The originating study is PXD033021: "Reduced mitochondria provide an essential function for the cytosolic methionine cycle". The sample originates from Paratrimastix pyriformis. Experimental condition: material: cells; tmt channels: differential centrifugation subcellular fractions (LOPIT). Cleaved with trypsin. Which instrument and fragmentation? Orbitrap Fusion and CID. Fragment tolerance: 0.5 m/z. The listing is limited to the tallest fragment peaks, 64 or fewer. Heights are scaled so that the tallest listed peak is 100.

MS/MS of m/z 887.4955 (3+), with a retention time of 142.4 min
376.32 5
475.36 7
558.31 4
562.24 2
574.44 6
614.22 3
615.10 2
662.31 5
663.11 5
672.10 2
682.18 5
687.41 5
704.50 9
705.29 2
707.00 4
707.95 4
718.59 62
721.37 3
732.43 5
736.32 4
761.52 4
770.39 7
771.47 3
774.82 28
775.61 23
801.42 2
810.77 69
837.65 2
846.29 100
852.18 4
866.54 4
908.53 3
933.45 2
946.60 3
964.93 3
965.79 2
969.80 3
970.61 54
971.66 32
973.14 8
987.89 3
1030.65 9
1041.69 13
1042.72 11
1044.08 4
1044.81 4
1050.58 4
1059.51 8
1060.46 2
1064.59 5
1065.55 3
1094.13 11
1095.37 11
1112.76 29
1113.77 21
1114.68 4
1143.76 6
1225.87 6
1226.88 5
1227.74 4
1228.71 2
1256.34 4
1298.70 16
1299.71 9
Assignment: (+229.16)-QVTPDYMYAHIAAPWLVVK(+229.16) (prob. 0.99)
PTMs: a TMT 6/10/11-plex tag on the N-terminus and a TMT 6/10/11-plex tag on K19; Monoisotopic mass: 2659.4602 Da; Precursor mass error: +1.7 ppm; Intensity explained: 71%; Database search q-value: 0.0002; Protein: AP-2 complex subunit alpha-1 (PAPYR_3269, A0ABQ8USV9); Location: 237-255
Ion assignments:
376.32	y1
475.36	y2
558.31	b3
574.44	y3
682.18	y10++
718.59	b10++
770.39	b5
771.47	b5 isotope
774.82	b11++
810.77	b12++
846.29	b13++
933.45	b6
970.61	y6
971.66	y6 isotope
1041.69	y7
1044.08	b16++
1064.59	b7
1065.55	b7 isotope
1112.76	y8
1113.77	y8 isotope
1225.87	y9
1226.88	y9 isotope
1298.70	b9
1299.71	b9 isotope